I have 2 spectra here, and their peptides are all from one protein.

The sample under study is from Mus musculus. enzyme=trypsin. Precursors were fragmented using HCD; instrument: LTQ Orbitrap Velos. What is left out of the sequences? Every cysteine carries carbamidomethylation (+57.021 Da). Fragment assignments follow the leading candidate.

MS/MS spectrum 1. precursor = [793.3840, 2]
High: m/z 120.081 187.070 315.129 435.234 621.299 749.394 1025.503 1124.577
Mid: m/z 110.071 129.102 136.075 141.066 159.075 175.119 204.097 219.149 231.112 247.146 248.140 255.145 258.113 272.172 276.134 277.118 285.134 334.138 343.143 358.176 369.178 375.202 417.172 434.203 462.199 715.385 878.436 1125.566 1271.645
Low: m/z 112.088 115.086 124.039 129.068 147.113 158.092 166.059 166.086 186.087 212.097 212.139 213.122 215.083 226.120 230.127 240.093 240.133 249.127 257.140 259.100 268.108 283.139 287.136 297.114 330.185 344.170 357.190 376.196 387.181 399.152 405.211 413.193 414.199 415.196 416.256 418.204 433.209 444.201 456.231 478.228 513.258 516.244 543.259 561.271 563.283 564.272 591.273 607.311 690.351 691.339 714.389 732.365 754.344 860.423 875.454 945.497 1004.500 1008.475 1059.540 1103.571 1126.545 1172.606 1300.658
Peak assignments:
1025.50: y8
315.13: b3
187.07: b2
749.39: y6
621.30: y5
1124.58: y9
120.08: imm(F)
435.23: y3
175.12: y1
878.44: y7
159.08: a2
272.17: y2
462.20: b4
1271.65: y10
255.15: y2-NH3
219.15: internal-FV-CO
248.14: internal-QF-CO
136.08: imm(Y)
247.15: internal-FV
276.13: internal-QF
375.20: y6^2
434.20: a4
277.12: internal-FE
297.11: b3-H2O
287.14: a3
418.20: y3-NH3
564.27: y4
478.23: internal-KGEY
513.26: y8^2
158.09: y1-NH3
1008.48: y8-NH3
860.42: y7-H2O
405.21: internal-FEK
561.27: b5
691.34: y11-H2O^2
543.26: b5-H2O
112.09: imm(R-NH3)
732.37: y6-NH3
Candidate sequences:
1. GEQFVFEKGEYPR - high

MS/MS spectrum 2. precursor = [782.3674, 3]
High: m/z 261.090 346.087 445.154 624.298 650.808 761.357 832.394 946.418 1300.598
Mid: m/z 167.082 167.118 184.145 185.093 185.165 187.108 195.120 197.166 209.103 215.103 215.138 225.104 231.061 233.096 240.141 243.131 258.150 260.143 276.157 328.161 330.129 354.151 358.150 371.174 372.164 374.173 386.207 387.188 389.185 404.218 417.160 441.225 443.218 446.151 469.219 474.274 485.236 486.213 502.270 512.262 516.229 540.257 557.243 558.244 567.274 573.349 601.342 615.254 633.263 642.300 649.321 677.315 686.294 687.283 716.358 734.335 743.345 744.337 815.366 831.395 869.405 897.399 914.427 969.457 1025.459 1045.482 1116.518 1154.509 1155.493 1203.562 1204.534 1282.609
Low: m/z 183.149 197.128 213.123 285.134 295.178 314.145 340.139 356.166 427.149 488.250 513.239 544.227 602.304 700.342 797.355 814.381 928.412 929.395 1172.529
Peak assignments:
1300.60: y11
761.36: y6
261.09: internal-ME
346.09: internal-DDD
445.15: internal-VDDD
832.39: y7
624.30: y5
650.81: y11^2
946.42: b8
969.46: y8
374.17: internal-MEI
540.26: internal-PSFHA
677.32: internal-PSFHAH
389.19: b3
371.17: b3-H2O
387.19: y3-NH3
231.06: internal-DD
372.16: b3-NH3
502.27: b4
330.13: internal-VDD
474.27: a4
209.10: internal-HA
486.21: internal-HGYQ
276.16: y2
1045.48: b9
601.34: b5
567.27: y4
260.14: b2
485.24: y8^2
233.10: internal-ME-CO
1203.56: y10
469.22: internal-PSFH
386.21: y3-H2O
1282.61: y11-H2O
716.36: b6
743.35: y6-H2O
215.10: internal-VD
1116.52: y9
187.11: internal-VD-CO
744.34: y6-NH3
358.15: internal-HGY
185.09: internal-PS
404.22: y3
642.30: y11-NH3^2
167.08: internal-PS-H2O
831.40: b7
815.37: y14^2
285.13: internal-FH
700.34: y12^2
929.40: b8-NH3
356.17: internal-MEI-H2O
197.13: internal-VP
928.41: b8-H2O
814.38: b7-NH3
Candidate sequences:
1. KMEIVDDDVPSFHAHGYQEK - high

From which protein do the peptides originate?
Beta-crystallin B2 (Crybb2, P62696).

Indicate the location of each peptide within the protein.
GEQFVFEKGEYPR (69-81), KMEIVDDDVPSFHAHGYQEK (121-140).

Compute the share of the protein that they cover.
They cover 16% of the protein, 33 of its 205 residues.